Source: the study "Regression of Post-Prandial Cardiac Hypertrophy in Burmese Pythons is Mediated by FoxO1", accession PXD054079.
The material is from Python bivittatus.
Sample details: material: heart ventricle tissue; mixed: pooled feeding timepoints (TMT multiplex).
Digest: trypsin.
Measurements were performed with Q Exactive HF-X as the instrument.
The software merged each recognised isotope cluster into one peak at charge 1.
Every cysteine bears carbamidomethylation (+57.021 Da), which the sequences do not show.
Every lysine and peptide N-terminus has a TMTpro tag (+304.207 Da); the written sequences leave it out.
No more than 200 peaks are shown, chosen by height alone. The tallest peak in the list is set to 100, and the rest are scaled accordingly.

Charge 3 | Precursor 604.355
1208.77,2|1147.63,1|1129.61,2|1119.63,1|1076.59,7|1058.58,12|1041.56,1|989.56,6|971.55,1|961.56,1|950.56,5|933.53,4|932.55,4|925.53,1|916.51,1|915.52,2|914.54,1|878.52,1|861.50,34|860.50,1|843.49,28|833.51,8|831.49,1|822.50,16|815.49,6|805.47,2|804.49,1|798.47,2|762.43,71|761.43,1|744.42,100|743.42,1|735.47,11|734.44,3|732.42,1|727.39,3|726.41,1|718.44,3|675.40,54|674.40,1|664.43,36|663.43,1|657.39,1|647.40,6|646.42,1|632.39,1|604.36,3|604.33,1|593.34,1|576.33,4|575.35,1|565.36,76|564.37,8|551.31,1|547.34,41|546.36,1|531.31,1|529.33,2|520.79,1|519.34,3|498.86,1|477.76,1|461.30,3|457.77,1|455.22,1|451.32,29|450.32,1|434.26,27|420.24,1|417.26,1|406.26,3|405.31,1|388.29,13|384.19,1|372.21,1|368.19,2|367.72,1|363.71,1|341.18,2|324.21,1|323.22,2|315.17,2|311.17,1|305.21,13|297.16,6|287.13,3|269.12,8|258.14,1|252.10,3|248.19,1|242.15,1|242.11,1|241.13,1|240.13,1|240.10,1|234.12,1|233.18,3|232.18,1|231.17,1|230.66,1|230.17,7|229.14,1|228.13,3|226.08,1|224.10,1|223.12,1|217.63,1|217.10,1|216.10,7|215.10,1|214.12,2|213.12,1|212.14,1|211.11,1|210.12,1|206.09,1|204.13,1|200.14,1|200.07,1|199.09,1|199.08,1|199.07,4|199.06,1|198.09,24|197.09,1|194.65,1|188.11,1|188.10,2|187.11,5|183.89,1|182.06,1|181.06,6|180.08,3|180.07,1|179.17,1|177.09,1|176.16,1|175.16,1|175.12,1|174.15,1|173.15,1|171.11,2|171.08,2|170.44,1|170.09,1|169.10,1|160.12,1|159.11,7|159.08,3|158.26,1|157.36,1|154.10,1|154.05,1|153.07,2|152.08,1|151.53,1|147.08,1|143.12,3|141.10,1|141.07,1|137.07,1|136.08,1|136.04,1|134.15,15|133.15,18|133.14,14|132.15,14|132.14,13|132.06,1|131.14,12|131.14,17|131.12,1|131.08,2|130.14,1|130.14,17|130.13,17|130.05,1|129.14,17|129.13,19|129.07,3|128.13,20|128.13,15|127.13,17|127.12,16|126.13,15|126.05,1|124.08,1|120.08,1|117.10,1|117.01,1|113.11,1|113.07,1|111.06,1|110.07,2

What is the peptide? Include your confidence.
1) ELQSVQSAVNK: 0.99

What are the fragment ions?
126.13: reporter ion
127.12: reporter ion
127.13: reporter ion
128.13: reporter ion
128.13: reporter ion
129.13: reporter ion
129.14: reporter ion
130.13: reporter ion
130.14: reporter ion
130.14: reporter ion
131.08: internal SA-CO
131.14: reporter ion
131.14: reporter ion
132.14: reporter ion
132.15: reporter ion
133.14: reporter ion
133.15: reporter ion
134.15: reporter ion
141.07: internal SA-H2O
143.12: internal AV-CO
159.08: internal SA
159.11: internal SV-CO
160.12: internal SV-CO iso1
169.10: internal SV-H2O
171.11: internal AV
187.11: internal SV
188.10: internal QS-CO
188.11: internal SV iso1
198.09: internal QS-H2O
200.14: internal VQ-CO
214.12: internal VN
216.10: internal QS
217.10: internal QS iso1
228.13: internal VQ
229.14: internal VQ iso1
240.13: internal SAV-H2O
242.15: internal LQ
258.14: internal SAV
269.12: internal QSA-H2O
287.13: internal QSA
297.16: internal QSV-H2O
305.21: tag ion
315.17: internal QSV
324.21: y3-NH3++
406.26: a1
434.26: b1
451.32: y1
519.34: a2
529.33: b2-H2O
547.34: b2
565.36: y2
646.42: y3-H2O
647.40: a3
657.39: b3-H2O
664.43: y3
675.40: b3
718.44: y4-NH3
734.44: a4
735.47: y4
744.42: b4-H2O
762.43: b4
804.49: y5-H2O
805.47: y5-NH3
822.50: y5
833.51: a5
843.49: b5-H2O
861.50: b5
932.55: y6-H2O
933.53: y6-NH3
950.56: y6
961.56: a6
971.55: b6-H2O
989.56: b6
1058.58: b7-H2O
1076.59: b7
1119.63: y8-NH3
1129.61: b8-H2O
1147.63: b8

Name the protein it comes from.
Titin (TTN, A0A9F5I8Y1), residues 4886 to 4896.

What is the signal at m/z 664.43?
m/z 664.43 is due to y3, that is, the last 3 residues (VNK), charge 1+.

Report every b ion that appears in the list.
b1, b2, b3, b4, b5, b6, b7 and b8.